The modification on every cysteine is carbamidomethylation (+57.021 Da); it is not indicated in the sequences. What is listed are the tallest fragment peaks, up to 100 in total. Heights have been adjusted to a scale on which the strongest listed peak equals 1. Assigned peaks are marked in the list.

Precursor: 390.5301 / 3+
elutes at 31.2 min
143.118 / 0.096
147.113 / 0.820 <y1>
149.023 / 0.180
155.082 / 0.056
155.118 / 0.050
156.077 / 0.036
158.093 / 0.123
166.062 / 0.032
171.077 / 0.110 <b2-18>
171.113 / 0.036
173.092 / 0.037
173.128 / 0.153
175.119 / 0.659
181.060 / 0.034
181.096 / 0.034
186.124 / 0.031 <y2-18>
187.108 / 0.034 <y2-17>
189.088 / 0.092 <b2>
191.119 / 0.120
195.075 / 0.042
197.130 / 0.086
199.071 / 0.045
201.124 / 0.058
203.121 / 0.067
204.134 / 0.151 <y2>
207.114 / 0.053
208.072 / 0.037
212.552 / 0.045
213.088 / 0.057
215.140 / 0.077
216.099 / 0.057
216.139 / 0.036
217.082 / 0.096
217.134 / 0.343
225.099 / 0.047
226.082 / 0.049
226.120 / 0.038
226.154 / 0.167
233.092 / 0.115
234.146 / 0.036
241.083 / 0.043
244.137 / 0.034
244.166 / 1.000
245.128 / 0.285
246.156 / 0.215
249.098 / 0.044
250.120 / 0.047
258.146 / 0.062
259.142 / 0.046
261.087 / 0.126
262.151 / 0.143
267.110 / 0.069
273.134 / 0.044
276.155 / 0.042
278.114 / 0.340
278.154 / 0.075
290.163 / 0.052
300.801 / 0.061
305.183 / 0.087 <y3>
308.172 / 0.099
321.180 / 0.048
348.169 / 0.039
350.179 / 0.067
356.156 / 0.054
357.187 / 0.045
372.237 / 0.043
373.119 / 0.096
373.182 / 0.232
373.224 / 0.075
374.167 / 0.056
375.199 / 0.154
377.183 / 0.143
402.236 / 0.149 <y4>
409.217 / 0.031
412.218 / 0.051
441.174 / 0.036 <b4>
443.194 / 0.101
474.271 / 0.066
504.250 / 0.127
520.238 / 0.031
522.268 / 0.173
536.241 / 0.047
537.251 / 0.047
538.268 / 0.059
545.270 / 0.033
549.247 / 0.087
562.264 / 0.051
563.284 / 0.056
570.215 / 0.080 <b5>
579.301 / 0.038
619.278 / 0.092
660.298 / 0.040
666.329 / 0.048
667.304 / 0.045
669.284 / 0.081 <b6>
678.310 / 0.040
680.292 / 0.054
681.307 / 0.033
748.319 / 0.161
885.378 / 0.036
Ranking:
1. TSDHEVVPTGK	99%
Monoisotopic mass: 1168.5724 Da; Share of listed intensity explained: 16%; Bonds covered: 8 of 10; From protein: Phosphoinositide 3-kinase regulatory subunit 4 (Pik3r4, P0C0R5); Observed mass: 1168.568 Da

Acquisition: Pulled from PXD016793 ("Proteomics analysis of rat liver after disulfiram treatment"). The sample comes from Rattus norvegicus. Recorded for this sample: strain: Sprague-Dawley; material: liver; treatment: none (standard diet alone); dose: 0 mg/kg body weight; medium: standard diet; time: 12 weeks. The peptides come from proteins digested with trypsin. Instrument = Q Exactive; fragmentation = HCD.